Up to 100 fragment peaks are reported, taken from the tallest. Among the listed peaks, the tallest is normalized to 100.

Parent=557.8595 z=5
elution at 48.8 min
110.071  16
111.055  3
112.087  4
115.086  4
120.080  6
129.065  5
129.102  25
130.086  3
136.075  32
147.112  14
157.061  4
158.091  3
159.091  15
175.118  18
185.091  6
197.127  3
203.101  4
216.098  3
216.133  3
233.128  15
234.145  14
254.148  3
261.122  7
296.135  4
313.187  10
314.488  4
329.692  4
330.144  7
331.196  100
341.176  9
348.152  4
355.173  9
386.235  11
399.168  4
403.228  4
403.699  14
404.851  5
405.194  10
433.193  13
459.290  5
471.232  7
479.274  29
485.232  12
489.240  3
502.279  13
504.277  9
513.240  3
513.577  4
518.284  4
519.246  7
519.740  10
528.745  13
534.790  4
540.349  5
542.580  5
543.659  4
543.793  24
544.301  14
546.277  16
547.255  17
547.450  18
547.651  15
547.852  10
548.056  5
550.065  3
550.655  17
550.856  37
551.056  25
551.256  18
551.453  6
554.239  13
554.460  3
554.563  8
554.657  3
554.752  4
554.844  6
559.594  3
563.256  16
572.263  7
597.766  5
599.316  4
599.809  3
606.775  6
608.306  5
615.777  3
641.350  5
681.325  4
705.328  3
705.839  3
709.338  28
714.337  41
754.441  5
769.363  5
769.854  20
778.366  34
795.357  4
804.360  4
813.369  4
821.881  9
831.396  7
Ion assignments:
| m/z | ion |
|---|---|
| 175.12 | y1 +R |
| 502.28 | y4 +PVM |
| 329.69 | y5++ +R |
| 386.24 | y6++ +L |
| 479.27 | y7++ +W |
| 543.79 | y8++ +E |
| 714.34 | y11++ +D(-h2o)DE |
| 778.37 | y12++ +Q |
| 519.25 | y12+++ |
| 821.88 | y13++ +S |
| 296.14 | b3 +ASH |
| 433.19 | b4 +H |
| 546.28 | b5 +I |
| 709.34 | b6 +Y |
| 355.17 | b6++ |
| 403.70 | b7++ +P |
| 485.23 | b8++ +Y |
| 528.75 | b9++ +S |
| 572.26 | b10++ +S |
| 615.78 | b11++ +S |
| 158.09 | y1-NH3 |
| 641.35 | y5-NH3 |
| 754.44 | y6-NH3 |
| 534.79 | y8-H2O++ |
| 599.32 | y9-H2O++ |
| 599.81 | y9-NH3++ |
| 705.33 | y11-H2O++ |
| 769.36 | y12-H2O++ |
| 769.85 | y12-NH3++ |
| 813.37 | y13-NH3++ |
| 519.74 | b9-H2O++ |
| 563.26 | b10-H2O++ |
| 606.78 | b11-H2O++ |
| 405.19 | a4 |
| 518.28 | a5 |
| 197.13 | internal-PV |
| 216.10 | internal-SQ |
| 233.13 | internal-YP-CO |
| 261.12 | internal-YP |
| 330.14 | internal-PYS-H2O |
| 348.15 | internal-PYS |
| 110.07 | H immonium |
| 112.09 | R-NH3 immonium |
| 136.08 | Y immonium |
| 159.09 | W immonium |
Candidate: ASHHIYPYSSSQD(-h2o)DEEWLRPVMR (confidence 25%) / ASHHIYPYSSSQDD(-h2o)EEWLRPVMR (confidence 25%) / ASHHIYPYSSSQDDE(-h2o)EWLRPVMR (confidence 20%) / ASHHIYPYSSSQDDEE(-h2o)WLRPVMR (confidence 15%)
Positional isomers that this scan does not fully resolve.
Protein: SWI/SNF complex subunit SMARCC1 (SMARCC1, Q92922)
Species: Homo sapiens
Observed mass: 2784.261 Da

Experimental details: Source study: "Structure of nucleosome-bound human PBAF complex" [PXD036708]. Material from Homo sapiens was analysed. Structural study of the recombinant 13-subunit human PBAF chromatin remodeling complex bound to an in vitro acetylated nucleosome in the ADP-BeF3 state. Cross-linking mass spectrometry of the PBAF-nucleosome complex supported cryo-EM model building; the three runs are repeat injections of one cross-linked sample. Sample conditions: strain: Expi293F; material: purified recombinant PBAF complex bound to acetylated nucleosome; treatment: DSS cross-linking with ADP-BeF3. The proteins had been digested by trypsin. Acquisition details: instrument Q Exactive, fragmentation HCD.